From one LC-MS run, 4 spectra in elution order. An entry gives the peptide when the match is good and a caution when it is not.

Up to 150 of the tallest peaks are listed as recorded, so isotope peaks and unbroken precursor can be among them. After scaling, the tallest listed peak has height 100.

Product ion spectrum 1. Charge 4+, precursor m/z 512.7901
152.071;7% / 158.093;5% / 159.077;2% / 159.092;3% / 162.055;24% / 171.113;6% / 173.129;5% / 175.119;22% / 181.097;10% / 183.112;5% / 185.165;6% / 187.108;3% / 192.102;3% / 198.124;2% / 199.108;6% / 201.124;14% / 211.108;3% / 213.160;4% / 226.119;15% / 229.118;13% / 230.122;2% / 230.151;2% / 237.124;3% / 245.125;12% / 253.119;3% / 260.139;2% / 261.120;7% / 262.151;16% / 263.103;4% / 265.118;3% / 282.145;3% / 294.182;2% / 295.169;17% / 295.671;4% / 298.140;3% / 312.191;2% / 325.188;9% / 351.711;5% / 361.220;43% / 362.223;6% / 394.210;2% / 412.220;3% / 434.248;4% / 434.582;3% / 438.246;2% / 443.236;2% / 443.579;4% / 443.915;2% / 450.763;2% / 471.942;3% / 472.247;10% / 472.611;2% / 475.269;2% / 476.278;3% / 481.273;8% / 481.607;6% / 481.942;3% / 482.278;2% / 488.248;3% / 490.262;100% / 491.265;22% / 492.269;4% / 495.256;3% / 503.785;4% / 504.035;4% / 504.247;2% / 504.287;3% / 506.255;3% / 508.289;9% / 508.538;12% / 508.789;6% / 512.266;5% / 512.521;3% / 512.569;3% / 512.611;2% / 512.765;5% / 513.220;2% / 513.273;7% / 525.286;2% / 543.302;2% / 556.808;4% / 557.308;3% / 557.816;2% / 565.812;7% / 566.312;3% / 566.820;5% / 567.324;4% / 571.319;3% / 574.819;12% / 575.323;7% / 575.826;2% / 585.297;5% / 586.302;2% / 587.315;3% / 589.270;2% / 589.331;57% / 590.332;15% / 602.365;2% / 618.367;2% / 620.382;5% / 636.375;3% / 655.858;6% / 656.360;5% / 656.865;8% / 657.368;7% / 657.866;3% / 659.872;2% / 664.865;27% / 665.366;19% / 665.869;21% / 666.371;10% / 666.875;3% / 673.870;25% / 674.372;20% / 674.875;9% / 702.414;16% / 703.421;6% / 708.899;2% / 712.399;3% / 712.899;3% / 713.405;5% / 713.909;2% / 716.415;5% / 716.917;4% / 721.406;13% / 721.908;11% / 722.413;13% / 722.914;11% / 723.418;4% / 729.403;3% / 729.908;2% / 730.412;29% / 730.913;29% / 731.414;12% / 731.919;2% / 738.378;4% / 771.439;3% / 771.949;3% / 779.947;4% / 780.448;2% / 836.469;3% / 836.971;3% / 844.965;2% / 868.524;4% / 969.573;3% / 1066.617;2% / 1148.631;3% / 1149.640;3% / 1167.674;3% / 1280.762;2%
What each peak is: 158.093 -> y1-NH3 | 171.113 -> internal-TP-CO | 175.119 -> y1 | 181.097 -> internal-TP-H2O | 185.165 -> internal-LV-CO | 187.108 -> internal-VS | 199.108 -> internal-TP | 201.124 -> internal-VE-CO | 211.108 -> internal-VE-H2O | 213.160 -> internal-LV | 229.118 -> internal-VE | 230.122 -> internal-VE isotope | 230.151 -> internal-TK | 237.124 -> a2 | 245.125 -> y2-NH3 | 262.151 -> y2 | 265.118 -> b2 | 294.182 -> internal-PTL-H2O | 295.169 -> y5(2+) | 295.671 -> y5(2+) isotope | 312.191 -> internal-PTL | 351.711 -> y6(2+) | 361.220 -> y3 | 362.223 -> y3 isotope | 450.763 -> y8(2+) | 472.247 -> y4-H2O | 490.262 -> y4 | 491.265 -> y4 isotope | 492.269 -> y4 2nd isotope | 508.289 -> precursor-H2O(4+) | 508.538 -> precursor-NH3(4+) | 508.789 -> precursor-NH3(4+) isotope | 565.812 -> b10-H2O(2+) | 566.312 -> b10-H2O(2+) isotope | 571.319 -> y5-H2O | 574.819 -> b10(2+) | 575.323 -> b10(2+) isotope | 575.826 -> b10(2+) 2nd isotope | 589.331 -> y5 | 590.332 -> y5 isotope | 602.365 -> b5-H2O | 620.382 -> b5 | 664.865 -> b12-H2O(2+) | 665.366 -> b12-H2O(2+) isotope | 665.869 -> b12-H2O(2+) 2nd isotope | 666.371 -> b12-H2O(2+) 3rd isotope | 673.870 -> b12(2+) | 674.372 -> b12(2+) isotope | 674.875 -> b12(2+) 2nd isotope | 702.414 -> y6 | 703.421 -> y6 isotope | 721.406 -> b13-H2O(2+) | 721.908 -> b13-H2O(2+) isotope | 722.413 -> b13-H2O(2+) 2nd isotope | 722.914 -> b13-H2O(2+) 3rd isotope | 730.412 -> b13(2+) | 730.913 -> b13(2+) isotope | 731.414 -> b13(2+) 2nd isotope | 731.919 -> b13(2+) 3rd isotope | 771.439 -> b14-NH3(2+) | 779.947 -> b14(2+) | 780.448 -> b14(2+) isotope | 1148.631 -> b10 | 1149.640 -> b10 isotope
Match: YTKKVP(+15.99)QVSTPTLVEVSR, 70%
Precursor neutral mass: 2047.131 Da

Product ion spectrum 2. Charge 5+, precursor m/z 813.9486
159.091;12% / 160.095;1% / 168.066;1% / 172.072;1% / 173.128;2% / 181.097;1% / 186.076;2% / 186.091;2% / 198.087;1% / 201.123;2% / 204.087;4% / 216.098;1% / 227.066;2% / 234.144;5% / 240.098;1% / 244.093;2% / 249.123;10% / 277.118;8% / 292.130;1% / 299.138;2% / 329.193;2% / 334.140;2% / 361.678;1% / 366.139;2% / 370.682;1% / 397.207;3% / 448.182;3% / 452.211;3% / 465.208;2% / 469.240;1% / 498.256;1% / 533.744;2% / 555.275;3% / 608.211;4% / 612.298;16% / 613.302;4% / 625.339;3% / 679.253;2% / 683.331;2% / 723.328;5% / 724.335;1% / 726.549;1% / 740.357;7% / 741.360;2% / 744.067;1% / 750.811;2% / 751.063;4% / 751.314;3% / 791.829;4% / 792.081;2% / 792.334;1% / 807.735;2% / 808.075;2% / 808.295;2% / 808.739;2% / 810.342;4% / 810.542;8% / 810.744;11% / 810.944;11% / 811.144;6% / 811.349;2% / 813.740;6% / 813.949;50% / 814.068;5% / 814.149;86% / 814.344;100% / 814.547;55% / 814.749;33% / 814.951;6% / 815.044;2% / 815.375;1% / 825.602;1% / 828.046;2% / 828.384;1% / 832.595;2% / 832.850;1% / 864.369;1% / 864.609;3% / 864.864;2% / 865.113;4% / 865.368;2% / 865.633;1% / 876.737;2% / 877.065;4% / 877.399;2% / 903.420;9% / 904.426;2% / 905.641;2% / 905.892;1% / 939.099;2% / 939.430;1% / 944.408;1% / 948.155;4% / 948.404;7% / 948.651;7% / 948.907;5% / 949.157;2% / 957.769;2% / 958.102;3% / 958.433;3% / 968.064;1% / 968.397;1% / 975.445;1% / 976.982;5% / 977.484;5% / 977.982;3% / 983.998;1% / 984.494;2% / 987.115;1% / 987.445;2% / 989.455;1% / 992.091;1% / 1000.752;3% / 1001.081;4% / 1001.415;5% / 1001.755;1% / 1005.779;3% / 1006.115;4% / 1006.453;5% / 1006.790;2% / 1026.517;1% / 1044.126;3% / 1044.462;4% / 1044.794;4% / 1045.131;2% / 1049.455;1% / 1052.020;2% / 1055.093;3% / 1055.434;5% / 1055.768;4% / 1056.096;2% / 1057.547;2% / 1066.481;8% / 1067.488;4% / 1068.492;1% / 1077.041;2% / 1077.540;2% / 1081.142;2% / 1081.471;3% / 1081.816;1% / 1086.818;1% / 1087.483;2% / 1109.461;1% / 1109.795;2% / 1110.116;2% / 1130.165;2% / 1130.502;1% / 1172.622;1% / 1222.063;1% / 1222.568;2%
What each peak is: 159.091 -> imm W | 160.095 -> imm W isotope | 172.072 -> internal-GN | 198.087 -> internal-GGT-H2O | 216.098 -> internal-GGT | 234.144 -> y2 | 244.093 -> internal-QD | 249.123 -> a2 | 277.118 -> b2 | 292.130 -> internal-YQ | 334.140 -> b3 | 361.678 -> y7-H2O(2+) | 370.682 -> y7(2+) | 397.207 -> y3 | 448.182 -> b4 | 452.211 -> y8(2+) | 498.256 -> y4 | 533.744 -> y9(2+) | 555.275 -> y5 | 608.211 -> b5 | 612.298 -> y6 | 613.302 -> y6 isotope | 679.253 -> b6 | 723.328 -> y7-NH3 | 724.335 -> y7-NH3 isotope | 740.357 -> y7 | 741.360 -> y7 isotope | 808.295 -> b7 | 810.342 -> precursor-H2O(5+) | 810.542 -> precursor-NH3(5+) | 810.744 -> precursor-NH3(5+) isotope | 810.944 -> precursor-NH3(5+) 2nd isotope | 811.144 -> precursor-NH3(5+) 3rd isotope | 813.949 -> precursor(5+) | 814.149 -> precursor(5+) isotope | 814.344 -> precursor(5+) 2nd isotope | 814.547 -> precursor(5+) 3rd isotope | 876.737 -> y22(3+) | 877.065 -> y22(3+) isotope | 877.399 -> y22(3+) 2nd isotope | 903.420 -> y8 | 904.426 -> y8 isotope | 957.769 -> y24(3+) | 958.102 -> y24(3+) isotope | 958.433 -> y24(3+) 2nd isotope | 1000.752 -> b26(3+) | 1001.081 -> b26(3+) isotope | 1001.415 -> b26(3+) 2nd isotope | 1001.755 -> b26(3+) 3rd isotope | 1005.779 -> y26(3+) | 1006.115 -> y26(3+) isotope | 1006.453 -> y26(3+) 2nd isotope | 1006.790 -> y26(3+) 3rd isotope | 1044.126 -> y27(3+) | 1044.462 -> y27(3+) isotope | 1044.794 -> y27(3+) 2nd isotope | 1045.131 -> y27(3+) 3rd isotope | 1049.455 -> y9-NH3 | 1055.093 -> b27(3+) | 1055.434 -> b27(3+) isotope | 1055.768 -> b27(3+) 2nd isotope | 1056.096 -> b27(3+) 3rd isotope | 1066.481 -> y9 | 1067.488 -> y9 isotope | 1068.492 -> y9 2nd isotope | 1086.818 -> y28(3+) | 1109.461 -> b28(3+) | 1109.795 -> b28(3+) isotope
Match: FEGNC(+57.02)AEQDGSGWWMNKC(+57.02)HAGH(+57.02)LNGVYYQGGTYSK, 20%; else FEGNC(+57.02)AEQDGSGWWMNKC(+57.02)H(+57.02)AGHLNGVYYQGGTYSK, 20%; else FEGNC(+57.02)AEQDGSGWWMNK(+57.02)C(+57.02)HAGHLNGVYYQGGTYSK, 15%
Precursor neutral mass: 4064.707 Da

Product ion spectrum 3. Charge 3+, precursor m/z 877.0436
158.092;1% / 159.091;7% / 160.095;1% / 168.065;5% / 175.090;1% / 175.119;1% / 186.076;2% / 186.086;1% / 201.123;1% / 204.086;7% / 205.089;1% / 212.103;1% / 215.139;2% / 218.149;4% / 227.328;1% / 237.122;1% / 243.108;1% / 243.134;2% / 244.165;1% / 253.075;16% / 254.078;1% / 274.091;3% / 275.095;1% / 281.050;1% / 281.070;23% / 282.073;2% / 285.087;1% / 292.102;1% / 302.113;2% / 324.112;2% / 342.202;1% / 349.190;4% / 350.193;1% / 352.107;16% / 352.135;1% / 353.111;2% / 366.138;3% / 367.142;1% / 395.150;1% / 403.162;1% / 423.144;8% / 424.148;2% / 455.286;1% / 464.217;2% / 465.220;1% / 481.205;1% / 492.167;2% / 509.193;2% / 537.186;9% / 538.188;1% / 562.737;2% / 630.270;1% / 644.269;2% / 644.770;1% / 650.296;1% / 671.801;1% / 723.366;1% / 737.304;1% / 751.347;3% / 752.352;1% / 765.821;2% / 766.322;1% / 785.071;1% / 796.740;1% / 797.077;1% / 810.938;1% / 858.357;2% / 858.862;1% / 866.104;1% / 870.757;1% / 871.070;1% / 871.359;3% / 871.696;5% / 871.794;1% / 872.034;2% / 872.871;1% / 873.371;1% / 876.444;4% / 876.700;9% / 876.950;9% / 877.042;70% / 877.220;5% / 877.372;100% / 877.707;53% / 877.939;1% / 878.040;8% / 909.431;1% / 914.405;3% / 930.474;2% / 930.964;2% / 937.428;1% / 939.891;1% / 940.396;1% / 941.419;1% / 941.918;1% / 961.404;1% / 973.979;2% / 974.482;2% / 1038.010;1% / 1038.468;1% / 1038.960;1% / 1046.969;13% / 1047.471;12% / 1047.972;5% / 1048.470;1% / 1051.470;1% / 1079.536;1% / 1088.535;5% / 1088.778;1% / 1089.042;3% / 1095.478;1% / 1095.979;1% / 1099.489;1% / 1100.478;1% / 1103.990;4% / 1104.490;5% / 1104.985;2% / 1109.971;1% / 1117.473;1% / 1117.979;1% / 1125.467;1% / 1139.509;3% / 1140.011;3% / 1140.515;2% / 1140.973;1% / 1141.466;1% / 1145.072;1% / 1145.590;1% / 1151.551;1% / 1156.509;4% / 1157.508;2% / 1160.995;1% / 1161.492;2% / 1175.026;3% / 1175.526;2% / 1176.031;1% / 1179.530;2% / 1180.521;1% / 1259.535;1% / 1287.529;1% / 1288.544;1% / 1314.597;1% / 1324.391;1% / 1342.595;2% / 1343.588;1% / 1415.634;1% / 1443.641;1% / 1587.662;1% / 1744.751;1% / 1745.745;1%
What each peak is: 158.092 -> internal-AN-CO | 159.091 -> imm W | 160.095 -> imm W isotope | 186.086 -> internal-AN | 201.123 -> y2-NH3 | 212.103 -> internal-NP | 218.149 -> y2 | 243.108 -> internal-GGQ | 253.075 -> a2 | 254.078 -> a2 isotope | 281.070 -> b2 | 282.073 -> b2 isotope | 302.113 -> internal-WD | 324.112 -> a3 | 349.190 -> y3 | 350.193 -> y3 isotope | 352.107 -> b3 | 353.111 -> b3 isotope | 395.150 -> a4 | 403.162 -> internal-TWD | 423.144 -> b4 | 424.148 -> b4 isotope | 464.217 -> y4 | 465.220 -> y4 isotope | 481.205 -> b9(2+) | 509.193 -> a5 | 537.186 -> b5 | 538.188 -> b5 isotope | 562.737 -> b10(2+) | 644.269 -> b11(2+) | 644.770 -> b11(2+) isotope | 650.296 -> y5 | 671.801 -> y11(2+) | 737.304 -> b12(2+) | 751.347 -> y6 | 752.352 -> y6 isotope | 765.821 -> b13(2+) | 766.322 -> b13(2+) isotope | 858.357 -> b15(2+) | 858.862 -> b15(2+) isotope | 871.359 -> precursor-NH3(3+) | 871.696 -> precursor-NH3(3+) isotope | 872.034 -> precursor-NH3(3+) 2nd isotope | 877.042 -> precursor(3+) | 877.372 -> precursor(3+) isotope | 877.707 -> precursor(3+) 2nd isotope | 878.040 -> precursor(3+) 3rd isotope | 914.405 -> y7 | 939.891 -> b16(2+) | 940.396 -> b16(2+) isotope | 941.419 -> y15(2+) | 941.918 -> y15(2+) isotope | 961.404 -> b9 | 1046.969 -> y17(2+) | 1047.471 -> y17(2+) isotope | 1047.972 -> y17(2+) 2nd isotope | 1048.470 -> y17(2+) 3rd isotope | 1095.478 -> y18-NH3(2+) | 1095.979 -> y18-NH3(2+) isotope | 1099.489 -> y9 | 1103.990 -> y18(2+) | 1104.490 -> y18(2+) isotope | 1104.985 -> y18(2+) 2nd isotope | 1139.509 -> y19(2+) | 1140.011 -> y19(2+) isotope | 1140.515 -> y19(2+) 2nd isotope | 1140.973 -> b19(2+) | 1141.466 -> b19(2+) isotope | 1156.509 -> y10 | 1157.508 -> y10 isotope | 1175.026 -> y20(2+) | 1175.526 -> y20(2+) isotope | 1176.031 -> y20(2+) 2nd isotope | 1259.535 -> a11 | 1287.529 -> b11 | 1342.595 -> y11 | 1343.588 -> y11 isotope | 1587.662 -> b14
Match: C(+39.99)HAANPNGRYYWGGQYTWDMAK, 75%
Precursor neutral mass: 2628.109 Da

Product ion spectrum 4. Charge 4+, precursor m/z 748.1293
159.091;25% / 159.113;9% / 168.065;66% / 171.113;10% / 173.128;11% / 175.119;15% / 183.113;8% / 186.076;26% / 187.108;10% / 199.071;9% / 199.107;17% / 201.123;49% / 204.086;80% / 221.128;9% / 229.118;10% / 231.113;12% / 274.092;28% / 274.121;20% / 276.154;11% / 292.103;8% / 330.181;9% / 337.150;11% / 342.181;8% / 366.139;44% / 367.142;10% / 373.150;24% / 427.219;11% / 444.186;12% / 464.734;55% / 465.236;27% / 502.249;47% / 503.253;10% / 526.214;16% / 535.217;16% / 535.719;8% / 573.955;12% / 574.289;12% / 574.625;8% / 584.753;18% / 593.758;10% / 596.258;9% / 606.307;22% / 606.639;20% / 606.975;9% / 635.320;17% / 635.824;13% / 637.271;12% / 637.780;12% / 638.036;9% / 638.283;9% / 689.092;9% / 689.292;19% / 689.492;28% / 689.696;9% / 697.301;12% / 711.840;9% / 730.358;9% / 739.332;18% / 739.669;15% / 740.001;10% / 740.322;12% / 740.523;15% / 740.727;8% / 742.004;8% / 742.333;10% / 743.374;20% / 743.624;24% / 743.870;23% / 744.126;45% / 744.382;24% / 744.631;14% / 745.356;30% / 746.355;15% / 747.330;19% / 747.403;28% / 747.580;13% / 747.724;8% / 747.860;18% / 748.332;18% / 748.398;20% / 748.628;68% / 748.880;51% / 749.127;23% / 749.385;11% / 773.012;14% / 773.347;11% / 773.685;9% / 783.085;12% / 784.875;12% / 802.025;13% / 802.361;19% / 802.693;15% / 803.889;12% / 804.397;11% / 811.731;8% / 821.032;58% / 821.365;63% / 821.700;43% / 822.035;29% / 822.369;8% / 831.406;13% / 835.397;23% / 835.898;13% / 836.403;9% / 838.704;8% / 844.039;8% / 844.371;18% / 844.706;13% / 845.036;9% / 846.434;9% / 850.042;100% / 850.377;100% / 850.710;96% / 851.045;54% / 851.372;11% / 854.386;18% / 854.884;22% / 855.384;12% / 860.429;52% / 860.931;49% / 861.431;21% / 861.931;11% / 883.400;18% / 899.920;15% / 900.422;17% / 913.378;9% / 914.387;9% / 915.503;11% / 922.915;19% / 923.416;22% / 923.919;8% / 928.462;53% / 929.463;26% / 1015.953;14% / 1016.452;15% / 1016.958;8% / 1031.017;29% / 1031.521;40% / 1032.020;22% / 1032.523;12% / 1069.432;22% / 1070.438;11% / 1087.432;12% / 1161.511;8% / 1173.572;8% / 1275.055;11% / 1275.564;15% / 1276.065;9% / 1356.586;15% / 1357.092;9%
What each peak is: 274.121 -> b2 | 276.154 -> y2 | 342.181 -> internal-PPF | 427.219 -> internal-PTLD | 464.734 -> y8(2+) | 465.236 -> y8(2+) isotope | 502.249 -> y4 | 503.253 -> y4 isotope | 573.955 -> b14(3+) | 574.289 -> b14(3+) isotope | 574.625 -> b14(3+) 2nd isotope | 606.307 -> b15(3+) | 606.639 -> b15(3+) isotope | 606.975 -> b15(3+) 2nd isotope | 635.320 -> y11(2+) | 635.824 -> y11(2+) isotope | 730.358 -> y6 | 743.374 -> precursor-H2O(4+) | 743.624 -> precursor-NH3(4+) | 743.870 -> precursor-NH3(4+) isotope | 744.126 -> precursor-NH3(4+) 2nd isotope | 744.382 -> precursor-NH3(4+) 3rd isotope | 803.889 -> b13(2+) | 804.397 -> b13(2+) isotope | 831.406 -> y7 | 860.429 -> b14(2+) | 860.931 -> b14(2+) isotope | 861.431 -> b14(2+) 2nd isotope | 861.931 -> b14(2+) 3rd isotope | 928.462 -> y8 | 929.463 -> y8 isotope | 1031.017 -> b17(2+) | 1031.521 -> b17(2+) isotope | 1032.020 -> b17(2+) 2nd isotope | 1032.523 -> b17(2+) 3rd isotope
Match: LC(+57.02)FFYNKKSDVGFLPPFPTLDPEEK as its M+1 isotope, 90%
PTMs: carbamidomethylation on C2; Matched intensity: 26%; Cleavages seen: 9 of 24; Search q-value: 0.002; Precursor neutral mass: 2988.488 Da (M+1 peak)

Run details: Experimental condition: material: plasma. Enzyme: trypsin. Fragmented by HCD.